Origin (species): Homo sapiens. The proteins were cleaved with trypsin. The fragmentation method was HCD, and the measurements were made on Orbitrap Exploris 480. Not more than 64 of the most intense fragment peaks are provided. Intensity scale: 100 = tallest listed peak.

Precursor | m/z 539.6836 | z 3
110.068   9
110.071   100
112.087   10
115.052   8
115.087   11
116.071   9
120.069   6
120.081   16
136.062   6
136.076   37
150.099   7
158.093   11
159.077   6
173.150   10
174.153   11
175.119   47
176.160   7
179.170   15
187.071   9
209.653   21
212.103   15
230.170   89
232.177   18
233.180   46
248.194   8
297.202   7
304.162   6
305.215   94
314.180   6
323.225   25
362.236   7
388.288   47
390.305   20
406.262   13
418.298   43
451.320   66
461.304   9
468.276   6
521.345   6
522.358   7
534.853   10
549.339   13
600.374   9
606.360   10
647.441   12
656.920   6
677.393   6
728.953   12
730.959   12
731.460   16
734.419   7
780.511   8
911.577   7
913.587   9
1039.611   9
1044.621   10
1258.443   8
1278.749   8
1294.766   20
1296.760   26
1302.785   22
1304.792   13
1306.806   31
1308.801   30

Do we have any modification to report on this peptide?
Yes: a TMTpro tag on the N-terminus, a TMTpro tag on K6 and a TMTpro tag on K7.

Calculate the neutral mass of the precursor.
Mass (neutral) 1616.029 Da, computed as (m/z − 1.00728) × 3.

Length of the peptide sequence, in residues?
7 amino acid residues.

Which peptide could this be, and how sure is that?
(+304.21)-LMGAGK(+304.21)K(+304.21), probability 99%

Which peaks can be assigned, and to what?
whole tag = 305.215 | a1 = 390.305 | b1 = 418.298 | y1 = 451.320 | a2 = 521.345 | y5²⁺ = 534.853 | b2 = 549.339 | y6²⁺ = 600.374 | b3 = 606.360 | b4 = 677.393 | b5 = 734.419

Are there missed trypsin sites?
Count: 1. Location: after K6.

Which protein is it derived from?
Small acidic protein (SMAP, O00193), residues 44 to 50.